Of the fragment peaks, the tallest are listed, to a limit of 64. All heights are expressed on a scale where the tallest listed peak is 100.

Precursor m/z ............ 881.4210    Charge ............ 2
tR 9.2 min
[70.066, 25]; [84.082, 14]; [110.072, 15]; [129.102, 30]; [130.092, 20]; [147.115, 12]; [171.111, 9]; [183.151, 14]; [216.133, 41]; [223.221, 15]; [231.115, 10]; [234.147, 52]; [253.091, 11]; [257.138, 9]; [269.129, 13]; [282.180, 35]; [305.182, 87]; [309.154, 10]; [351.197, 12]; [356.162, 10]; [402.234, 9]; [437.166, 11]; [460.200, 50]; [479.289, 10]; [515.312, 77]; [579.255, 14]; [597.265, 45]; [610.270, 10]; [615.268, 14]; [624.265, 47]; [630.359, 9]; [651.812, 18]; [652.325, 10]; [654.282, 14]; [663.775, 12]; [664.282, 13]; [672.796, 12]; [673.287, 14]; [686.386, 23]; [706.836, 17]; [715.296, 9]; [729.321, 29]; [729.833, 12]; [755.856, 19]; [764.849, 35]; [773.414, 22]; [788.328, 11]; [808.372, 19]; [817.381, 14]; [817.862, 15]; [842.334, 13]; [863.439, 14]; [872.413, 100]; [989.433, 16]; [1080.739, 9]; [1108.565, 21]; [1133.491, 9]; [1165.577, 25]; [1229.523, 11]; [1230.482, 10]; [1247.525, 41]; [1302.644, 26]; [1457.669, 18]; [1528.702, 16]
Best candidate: KSEDHGSTFSGNPLASK (99%)
PTMs: none | Monoisotopic mass: 1760.8329 Da | Error: -3.1 ppm | Explained intensity: 82% | Backbone bonds with an ion: 13 of 16 | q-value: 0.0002 | Taxon: Apis mellifera | Peptide ends: one end was not made by the enzyme | Order not shown by the fragments: E3-D4, S7-F9
Fragment matches: imm P 70.07, imm K-NH3 84.08, imm H 110.07, y1-H2O 129.10, y1 147.12, b2 216.13, y2 234.15, int(DH) 253.09, int(GNP) 269.13, int(PLA) 282.18, y3 305.18, int(SGNP) 356.16, b4 460.20, y5 515.31, b5-H2O 579.26, b5 597.27, b12-H2O²⁺ 615.27, b12²⁺ 624.27, y13²⁺ 651.81, b6 654.28, b13-H2O²⁺ 663.78, b13-NH3²⁺ 664.28, b13²⁺ 672.80, b13²⁺ isotope 673.29, y7 686.39, b14²⁺ 729.32, b14²⁺ isotope 729.83, b15-H2O²⁺ 755.86, b15²⁺ 764.85, y8 773.41, b16²⁺ 808.37, y16²⁺ 817.38, prec-H2O²⁺ 872.41, b9 989.43, y11 1108.57, b11 1133.49, y12 1165.58, b12-H2O 1229.52, b12-NH3 1230.48, b12 1247.53, y13 1302.64, b14 1457.67, b15 1528.70

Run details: Derived from Apis mellifera. Sample details: material: sperm; time: adult male, 2-3 weeks after emergence; method: MudPIT, strong cation exchange then C18, Agilent QTOF. Proteolysis was carried out with trypsin.